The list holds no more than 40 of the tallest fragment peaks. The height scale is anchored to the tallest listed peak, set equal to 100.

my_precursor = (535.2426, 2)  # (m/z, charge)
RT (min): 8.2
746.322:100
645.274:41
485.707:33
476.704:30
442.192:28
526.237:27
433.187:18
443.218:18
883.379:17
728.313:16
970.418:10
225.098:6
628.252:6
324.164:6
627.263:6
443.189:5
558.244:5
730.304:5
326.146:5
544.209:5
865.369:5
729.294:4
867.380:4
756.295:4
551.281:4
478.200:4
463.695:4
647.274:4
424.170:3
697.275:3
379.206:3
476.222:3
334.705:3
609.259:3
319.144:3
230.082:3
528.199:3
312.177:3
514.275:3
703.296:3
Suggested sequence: VSHTSDMHR - 99%
Modifications: none
Chemical formula: C42H68N16O15S
Intensity explained: 85%
Bonds covered: 7 of 8
Protein: Adenylyl cyclase-associated protein 1 (CAP1, Q01518)
Protein positions: 21-29
Species: Homo sapiens
Observed mass: 1068.471 Da
Annotation: y2 at 312.177 | y3 at 443.218 | y4 at 558.244 | y5 at 645.274 | y6 at 746.322 | y7 at 883.379 | y7(2+) at 442.192 | y8 at 970.418 | y8(2+) at 485.707 | b3 at 324.164 | b6 at 627.263 | y5-NH3 at 628.252 | y6-H2O at 728.313 | y6-NH3 at 729.294 | y7-H2O at 865.369 | y7-H2O(2+) at 433.187 | y8-H2O(2+) at 476.704 | b6-H2O at 609.259 | precursor-H2O(2+) at 526.237 | int SH at 225.098 | int SHT at 326.146

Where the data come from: The biological source of the sample is Homo sapiens. Conditions of this sample: material: esophagogastric junction tissue. The protease here was trypsin. The peptides were measured on autoflex.